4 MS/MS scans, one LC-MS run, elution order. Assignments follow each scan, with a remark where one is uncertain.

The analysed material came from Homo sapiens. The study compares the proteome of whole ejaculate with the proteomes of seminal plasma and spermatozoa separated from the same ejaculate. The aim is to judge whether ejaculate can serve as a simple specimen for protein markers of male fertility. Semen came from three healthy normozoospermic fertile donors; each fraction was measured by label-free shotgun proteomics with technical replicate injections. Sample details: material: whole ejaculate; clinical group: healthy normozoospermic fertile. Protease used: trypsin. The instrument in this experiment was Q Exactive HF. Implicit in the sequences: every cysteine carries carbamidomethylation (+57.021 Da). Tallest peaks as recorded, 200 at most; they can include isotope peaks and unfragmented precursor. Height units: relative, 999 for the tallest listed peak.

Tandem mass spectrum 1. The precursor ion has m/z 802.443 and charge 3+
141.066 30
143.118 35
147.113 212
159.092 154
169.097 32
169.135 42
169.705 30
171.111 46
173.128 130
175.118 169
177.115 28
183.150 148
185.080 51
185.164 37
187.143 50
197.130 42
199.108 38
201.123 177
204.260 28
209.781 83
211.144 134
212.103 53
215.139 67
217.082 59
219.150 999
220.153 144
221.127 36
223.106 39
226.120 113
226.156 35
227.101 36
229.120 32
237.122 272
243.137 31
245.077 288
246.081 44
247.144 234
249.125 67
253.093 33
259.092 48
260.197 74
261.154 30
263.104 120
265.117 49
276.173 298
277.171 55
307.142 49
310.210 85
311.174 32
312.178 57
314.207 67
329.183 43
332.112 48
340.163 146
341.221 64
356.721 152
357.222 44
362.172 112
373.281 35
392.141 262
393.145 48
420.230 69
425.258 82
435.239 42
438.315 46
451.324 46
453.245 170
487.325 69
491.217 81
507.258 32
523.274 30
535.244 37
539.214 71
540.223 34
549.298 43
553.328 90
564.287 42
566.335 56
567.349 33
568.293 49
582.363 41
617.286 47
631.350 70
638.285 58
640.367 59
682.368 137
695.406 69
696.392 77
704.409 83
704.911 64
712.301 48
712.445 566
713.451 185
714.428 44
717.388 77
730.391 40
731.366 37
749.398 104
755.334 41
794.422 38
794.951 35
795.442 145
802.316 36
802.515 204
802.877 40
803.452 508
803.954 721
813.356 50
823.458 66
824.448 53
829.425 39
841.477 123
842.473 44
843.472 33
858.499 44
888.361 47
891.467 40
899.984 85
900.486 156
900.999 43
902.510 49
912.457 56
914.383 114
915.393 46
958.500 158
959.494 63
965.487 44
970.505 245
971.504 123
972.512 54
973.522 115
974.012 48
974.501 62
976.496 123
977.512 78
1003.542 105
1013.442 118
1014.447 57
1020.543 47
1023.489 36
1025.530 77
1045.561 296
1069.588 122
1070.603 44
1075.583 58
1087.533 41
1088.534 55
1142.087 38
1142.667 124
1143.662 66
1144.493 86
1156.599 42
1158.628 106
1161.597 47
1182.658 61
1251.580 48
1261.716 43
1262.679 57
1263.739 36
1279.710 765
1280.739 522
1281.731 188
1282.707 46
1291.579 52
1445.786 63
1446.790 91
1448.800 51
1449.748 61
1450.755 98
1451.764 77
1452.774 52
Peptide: unassigned

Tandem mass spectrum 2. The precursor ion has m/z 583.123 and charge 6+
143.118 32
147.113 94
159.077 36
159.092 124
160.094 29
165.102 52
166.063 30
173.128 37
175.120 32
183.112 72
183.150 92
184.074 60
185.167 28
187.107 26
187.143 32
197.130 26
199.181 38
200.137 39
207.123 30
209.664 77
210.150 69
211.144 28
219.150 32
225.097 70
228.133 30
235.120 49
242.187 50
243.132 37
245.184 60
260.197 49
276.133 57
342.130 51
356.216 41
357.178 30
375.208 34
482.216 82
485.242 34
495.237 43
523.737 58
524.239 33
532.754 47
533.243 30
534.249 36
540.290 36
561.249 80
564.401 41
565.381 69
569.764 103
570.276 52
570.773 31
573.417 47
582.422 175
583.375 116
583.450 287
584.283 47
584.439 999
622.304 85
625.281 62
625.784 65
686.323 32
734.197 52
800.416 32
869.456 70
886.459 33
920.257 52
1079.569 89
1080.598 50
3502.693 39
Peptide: HSLFHPEDTGQVFQVSHSFPHPLYDMSLLK
P(correct): 90%
Fragment annotation: [(147.113, "y1+"), (187.143, "y3++"), (225.097, "b2+"), (242.187, "y2-H2O+"), (243.132, "b4++"), (260.197, "y2+"), (342.130, "int. PED"), (482.216, "b8++"), (485.242, "b4+"), (523.737, "b9-H2O++"), (524.239, "b9-H2O++ iso1"), (532.754, "b9++"), (540.290, "y9++"), (561.249, "b10++"), (622.304, "b5+"), (625.281, "b11++"), (625.784, "b11++ iso1"), (869.456, "y7+"), (886.459, "y15++"), (1079.569, "y9+")]

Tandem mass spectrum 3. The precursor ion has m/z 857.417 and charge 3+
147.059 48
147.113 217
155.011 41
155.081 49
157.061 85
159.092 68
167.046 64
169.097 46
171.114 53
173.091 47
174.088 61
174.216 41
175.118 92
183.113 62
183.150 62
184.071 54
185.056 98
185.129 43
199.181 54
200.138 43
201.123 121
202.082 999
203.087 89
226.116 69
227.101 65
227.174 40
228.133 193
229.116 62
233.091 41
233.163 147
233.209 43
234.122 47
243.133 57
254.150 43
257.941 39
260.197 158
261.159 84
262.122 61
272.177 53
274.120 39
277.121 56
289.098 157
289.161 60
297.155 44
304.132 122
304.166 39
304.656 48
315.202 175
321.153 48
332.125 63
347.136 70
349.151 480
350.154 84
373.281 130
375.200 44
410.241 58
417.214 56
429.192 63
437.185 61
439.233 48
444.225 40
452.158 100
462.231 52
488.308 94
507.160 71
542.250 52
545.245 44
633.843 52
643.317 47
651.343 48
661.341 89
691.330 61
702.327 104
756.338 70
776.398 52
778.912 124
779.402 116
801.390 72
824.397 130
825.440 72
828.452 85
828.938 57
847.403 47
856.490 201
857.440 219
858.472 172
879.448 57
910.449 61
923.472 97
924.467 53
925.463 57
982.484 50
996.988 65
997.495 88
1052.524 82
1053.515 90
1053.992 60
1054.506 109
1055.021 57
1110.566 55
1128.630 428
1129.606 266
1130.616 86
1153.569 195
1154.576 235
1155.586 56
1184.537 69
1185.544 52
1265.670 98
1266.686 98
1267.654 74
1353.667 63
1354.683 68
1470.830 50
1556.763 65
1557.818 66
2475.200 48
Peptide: no peptide assigned

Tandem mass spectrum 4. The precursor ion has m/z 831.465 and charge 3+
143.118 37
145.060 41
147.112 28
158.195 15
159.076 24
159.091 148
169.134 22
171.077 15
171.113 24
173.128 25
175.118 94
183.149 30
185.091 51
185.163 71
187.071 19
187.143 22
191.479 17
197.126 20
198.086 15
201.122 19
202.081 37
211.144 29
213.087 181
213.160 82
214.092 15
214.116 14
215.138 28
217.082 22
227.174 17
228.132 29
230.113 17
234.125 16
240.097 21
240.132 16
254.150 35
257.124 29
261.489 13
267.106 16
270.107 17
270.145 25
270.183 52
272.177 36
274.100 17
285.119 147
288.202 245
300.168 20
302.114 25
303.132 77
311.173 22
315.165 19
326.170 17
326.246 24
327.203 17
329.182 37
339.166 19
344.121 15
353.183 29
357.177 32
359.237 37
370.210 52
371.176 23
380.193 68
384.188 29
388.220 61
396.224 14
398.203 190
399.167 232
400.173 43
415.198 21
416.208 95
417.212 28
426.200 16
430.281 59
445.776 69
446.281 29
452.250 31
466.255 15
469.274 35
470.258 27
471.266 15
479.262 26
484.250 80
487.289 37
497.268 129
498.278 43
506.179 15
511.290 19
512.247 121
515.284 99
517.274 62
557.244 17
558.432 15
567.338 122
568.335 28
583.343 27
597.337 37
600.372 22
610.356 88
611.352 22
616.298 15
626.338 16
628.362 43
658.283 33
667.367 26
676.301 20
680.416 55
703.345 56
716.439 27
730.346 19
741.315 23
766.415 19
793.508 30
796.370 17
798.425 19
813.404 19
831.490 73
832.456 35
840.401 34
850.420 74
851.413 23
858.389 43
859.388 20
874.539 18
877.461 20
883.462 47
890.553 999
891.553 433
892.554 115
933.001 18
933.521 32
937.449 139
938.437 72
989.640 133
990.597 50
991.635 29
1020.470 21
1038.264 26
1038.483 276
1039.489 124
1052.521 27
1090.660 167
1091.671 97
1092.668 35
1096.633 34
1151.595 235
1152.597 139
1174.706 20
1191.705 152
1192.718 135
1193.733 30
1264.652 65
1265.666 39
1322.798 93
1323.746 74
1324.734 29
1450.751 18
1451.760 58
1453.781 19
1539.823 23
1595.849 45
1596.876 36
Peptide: unknown